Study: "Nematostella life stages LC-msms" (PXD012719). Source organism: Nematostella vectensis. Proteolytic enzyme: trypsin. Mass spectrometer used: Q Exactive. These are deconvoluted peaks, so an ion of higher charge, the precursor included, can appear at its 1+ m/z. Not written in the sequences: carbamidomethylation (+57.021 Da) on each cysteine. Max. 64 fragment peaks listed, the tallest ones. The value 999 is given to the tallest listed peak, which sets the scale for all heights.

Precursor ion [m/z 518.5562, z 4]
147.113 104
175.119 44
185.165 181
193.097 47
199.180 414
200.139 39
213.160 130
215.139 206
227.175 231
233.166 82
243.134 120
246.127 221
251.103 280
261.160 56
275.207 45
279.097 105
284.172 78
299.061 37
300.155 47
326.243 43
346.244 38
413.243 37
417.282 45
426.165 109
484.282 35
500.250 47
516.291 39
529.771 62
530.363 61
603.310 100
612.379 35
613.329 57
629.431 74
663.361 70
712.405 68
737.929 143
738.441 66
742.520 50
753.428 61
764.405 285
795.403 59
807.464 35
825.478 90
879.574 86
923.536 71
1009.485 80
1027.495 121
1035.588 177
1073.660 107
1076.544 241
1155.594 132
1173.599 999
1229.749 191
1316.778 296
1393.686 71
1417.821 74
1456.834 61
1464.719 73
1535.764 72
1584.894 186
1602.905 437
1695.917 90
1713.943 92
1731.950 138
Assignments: 147.113 (y1); 199.180 (a2); 227.175 (b2); 275.207 (y2); 300.155 (int. LEG); 326.243 (int. IVL); 346.244 (y3); 417.282 (y4); 530.363 (y5); 629.431 (y6); 737.929 (y15(2+)); 742.520 (y7); 879.574 (y8); 1073.660 (y10); 1229.749 (y12); 1316.778 (y13); 1417.821 (y14); 1456.834 (y15-18); 1584.894 (y17-18); 1602.905 (y17); 1713.943 (y18-18); 1731.950 (y18)
Sequence: ILLEGAGTSGVGHHIVLAAKK [99%]
Precursor error: +0.4 ppm | Share of listed intensity explained: 37% | Protein's organism: Nematostella vectensis | Order not shown by the fragments: G5-A6, G10-V11, G12-H13